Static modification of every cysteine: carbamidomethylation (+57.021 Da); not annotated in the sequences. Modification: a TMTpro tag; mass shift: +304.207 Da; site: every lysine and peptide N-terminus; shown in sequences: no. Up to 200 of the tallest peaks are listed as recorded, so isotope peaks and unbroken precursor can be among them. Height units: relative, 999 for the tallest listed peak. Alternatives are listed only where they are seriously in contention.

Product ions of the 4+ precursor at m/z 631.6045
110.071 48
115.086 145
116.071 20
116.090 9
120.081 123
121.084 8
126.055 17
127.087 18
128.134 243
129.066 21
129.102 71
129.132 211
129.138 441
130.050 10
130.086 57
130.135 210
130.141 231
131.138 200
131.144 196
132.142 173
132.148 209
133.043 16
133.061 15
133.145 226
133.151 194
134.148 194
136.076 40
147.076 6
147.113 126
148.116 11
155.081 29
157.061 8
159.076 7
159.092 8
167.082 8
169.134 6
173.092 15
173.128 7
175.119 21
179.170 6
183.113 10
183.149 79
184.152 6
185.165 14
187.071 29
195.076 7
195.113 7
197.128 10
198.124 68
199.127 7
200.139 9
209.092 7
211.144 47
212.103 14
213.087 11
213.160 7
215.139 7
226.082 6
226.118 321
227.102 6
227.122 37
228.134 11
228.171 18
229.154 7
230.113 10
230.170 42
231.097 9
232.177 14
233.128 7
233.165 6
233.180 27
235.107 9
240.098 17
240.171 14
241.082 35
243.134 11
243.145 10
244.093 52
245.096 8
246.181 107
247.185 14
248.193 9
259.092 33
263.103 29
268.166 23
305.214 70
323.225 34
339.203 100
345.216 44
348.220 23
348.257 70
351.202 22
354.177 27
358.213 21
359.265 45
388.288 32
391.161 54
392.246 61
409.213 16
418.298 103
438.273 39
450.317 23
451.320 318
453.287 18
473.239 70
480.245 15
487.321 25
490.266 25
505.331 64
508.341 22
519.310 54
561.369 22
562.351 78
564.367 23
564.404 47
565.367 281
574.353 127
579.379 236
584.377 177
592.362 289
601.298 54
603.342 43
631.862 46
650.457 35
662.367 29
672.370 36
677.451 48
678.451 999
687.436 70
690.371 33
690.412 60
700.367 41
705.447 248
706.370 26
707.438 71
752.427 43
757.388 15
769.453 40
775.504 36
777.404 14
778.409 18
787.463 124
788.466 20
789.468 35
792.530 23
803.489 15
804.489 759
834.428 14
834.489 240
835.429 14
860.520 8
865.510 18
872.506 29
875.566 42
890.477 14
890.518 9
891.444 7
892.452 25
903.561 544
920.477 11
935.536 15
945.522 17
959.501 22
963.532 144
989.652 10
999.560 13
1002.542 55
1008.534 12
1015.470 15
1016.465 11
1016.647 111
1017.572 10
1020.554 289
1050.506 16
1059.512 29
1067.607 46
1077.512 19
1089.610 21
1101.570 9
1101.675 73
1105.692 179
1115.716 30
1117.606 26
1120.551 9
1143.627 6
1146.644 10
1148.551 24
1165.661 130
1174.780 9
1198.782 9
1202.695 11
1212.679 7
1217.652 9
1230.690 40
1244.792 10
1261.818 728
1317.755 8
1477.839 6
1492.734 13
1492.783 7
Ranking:
  LSSIEEGPLFDQVPQQK [firm]
Mods: only the fixed ones; Molecular formula: C101[13C]14H185N23[15N]4O35; Share of listed intensity explained: 60%; Backbone bonds with an ion: 16 of 16; Organism: Rattus norvegicus; Order not shown by the fragments: none
What each peak is: 451.320 y1 +K; 579.379 y2 +Q; 707.438 y3 +Q; 804.489 y4 +P; 903.561 y5 +V; 1146.644 y7 +DQ; 752.427 y10^2 +PLF; 418.298 b1 +L; 505.331 b2 +S; 592.362 b3 +S; 705.447 b4 +I; 834.489 b5 +E; 963.532 b6 +E; 1020.554 b7 +G; 1117.606 b8 +P; 1230.690 b9 +L; 1492.783 b11 +FD; 561.369 y2-18; 562.351 y2-17; 690.412 y3-17; 787.463 y4-17; 487.321 b2-18; 574.353 b3-18; 687.436 b4-18; 945.522 b6-18; 1002.542 b7-18; 1212.679 b9-18; 564.367 a3; 677.451 a4; 935.536 a6; 1202.695 a9; 127.087 GP-28 internal; 155.081 GP internal; 159.076 EG-28 internal; 169.134 VP-28 internal; 183.149 PL-28 internal; 187.071 EG internal; 197.128 VP internal; 198.124 PQ-28 internal; 200.139 QV-28 internal; 211.144 PL internal; 215.139 IE-28 internal; 226.118 PQ internal; 228.134 QV internal; 231.097 EE-28 internal; 235.107 FD-28 internal; 241.082 EE-18 internal; 243.134 IE internal; 244.093 DQ internal; 259.092 EE internal; 263.103 FD internal; 268.166 GPL internal; 354.177 PQQ internal; 358.213 PLF internal; 391.161 FDQ internal; 473.239 PLFD internal; 601.298 PLFDQ internal; 700.367 PLFDQV internal; 120.081 Imm-F; 305.214 tag ion; 128.134 tag reporter; 129.132 tag reporter; 129.138 tag reporter; 130.135 tag reporter; 130.141 tag reporter; 131.138 tag reporter; 131.144 tag reporter; 132.142 tag reporter; 132.148 tag reporter; 133.145 tag reporter; 133.151 tag reporter; 134.148 tag reporter; 121.084 Imm-F iso1; 184.152 PL-28 internal iso1; 199.127 PQ-28 internal iso1; 227.122 PQ internal iso1; 245.096 DQ internal iso1; 788.466 y4-17 iso1
Probably co-isolated: LLEETQAELLK, charge 3, m/z 632.38; its peaks: 564.404 y2; 789.468 b4; 890.518 b5; 1089.610 b7; 1477.839 y10

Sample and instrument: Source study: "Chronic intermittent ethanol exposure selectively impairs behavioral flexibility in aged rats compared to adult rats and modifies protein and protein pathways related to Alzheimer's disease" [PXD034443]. This sample is of Rattus norvegicus origin. Experimental condition: material: hippocampus; time: aged (70 weeks old at start); tmt mix: ethanol gavage and water gavage rats; fraction: 24. Protease: trypsin. Measured on Q Exactive HF.